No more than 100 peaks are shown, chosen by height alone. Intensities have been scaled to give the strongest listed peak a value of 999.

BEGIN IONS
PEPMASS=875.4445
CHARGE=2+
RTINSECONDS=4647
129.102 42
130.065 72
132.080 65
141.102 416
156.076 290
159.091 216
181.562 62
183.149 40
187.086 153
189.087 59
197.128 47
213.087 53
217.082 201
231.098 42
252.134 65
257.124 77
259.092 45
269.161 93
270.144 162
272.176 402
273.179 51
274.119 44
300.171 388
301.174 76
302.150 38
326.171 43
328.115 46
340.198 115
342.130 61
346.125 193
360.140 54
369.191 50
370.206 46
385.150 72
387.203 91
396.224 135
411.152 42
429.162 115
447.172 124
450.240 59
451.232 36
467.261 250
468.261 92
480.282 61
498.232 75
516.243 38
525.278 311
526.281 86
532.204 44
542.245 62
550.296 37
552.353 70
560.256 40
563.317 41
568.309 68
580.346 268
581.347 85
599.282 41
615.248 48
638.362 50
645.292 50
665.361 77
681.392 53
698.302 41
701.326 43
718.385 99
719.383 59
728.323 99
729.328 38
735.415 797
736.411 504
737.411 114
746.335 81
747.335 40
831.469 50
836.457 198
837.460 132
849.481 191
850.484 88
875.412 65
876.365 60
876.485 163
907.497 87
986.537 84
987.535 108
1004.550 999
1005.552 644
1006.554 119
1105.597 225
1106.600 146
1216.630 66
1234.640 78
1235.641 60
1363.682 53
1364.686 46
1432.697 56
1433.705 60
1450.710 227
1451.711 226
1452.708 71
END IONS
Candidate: LWSEETPATPIGQAIH (prob. 99%)
Modifications: none
Formula: C79H120N20O25
Calculated monoisotopic mass: 1748.8733 Da
Matched intensity: 79%
Backbone bonds with an ion: 13 of 15
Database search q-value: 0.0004
Protein match: Cytoplasmic dynein 1 heavy chain 1 (DYNC1H1, Q14204)
Position in protein: 3973-3988
Taxon: Homo sapiens
Observed mass: 1748.874 Da
Specificity: one end was not made by the enzyme
Order not shown by the fragments: L1-W2, G12-Q13
Explained peaks:
1004.550,y10+
735.415,y7+
1005.552,y10+ isotope
736.411,y7+ isotope
272.176,a2+
300.171,b2+
525.278,y5+
156.076,y1+
580.346,internal PIGQAI
467.261,internal PIGQA
1450.710,y14+
1451.711,y14+ isotope
1105.597,y11+
159.091,imm(W)
217.082,internal SE
836.457,y8+
346.125,internal SEE
270.144,internal TPA
1106.600,y11+ isotope
396.224,internal PIGQ
837.460,y8+ isotope
447.172,internal SEET
1006.554,y10+ 2nd isotope
340.198,y3+
737.411,y7+ 2nd isotope
718.385,y7-NH3+
728.323,b6-H2O+
269.161,y2+
468.261,internal PIGQA isotope
387.203,b3+
907.497,y9+
526.281,y5+ isotope
581.347,internal PIGQAI isotope
986.537,y10-H2O+
746.335,b6+
1234.640,y12+
257.124,internal GQA
301.174,b2+ isotope
498.232,b4-H2O+
1452.708,y14+ 2nd isotope
1216.630,y12-H2O+
252.134,internal TPA-H2O
342.130,internal EET-H2O
480.282,internal PATPI
1235.641,y12+ isotope
1433.705,y14-H2O+ isotope
189.087,internal SE-CO
719.383,y7-NH3+ isotope
1432.697,y14-H2O+
360.140,internal EET
213.087,internal ET-H2O
1363.682,y13+
273.179,a2+ isotope
645.292,b5+
638.362,y6+
369.191,b3-H2O+
328.115,internal SEE-H2O
370.206,internal IGQA
1364.686,y13+ isotope
259.092,internal EE
532.204,internal WSEE
274.119,internal WS
231.098,internal ET
747.335,b6+ isotope
729.328,b6-H2O+ isotope
516.243,b4+
451.232,y4-NH3+

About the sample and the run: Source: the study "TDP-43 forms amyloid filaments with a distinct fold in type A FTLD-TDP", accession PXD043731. The sample originates from Homo sapiens. Digested with chymotrypsin. Acquisition: HCD on Orbitrap Eclipse.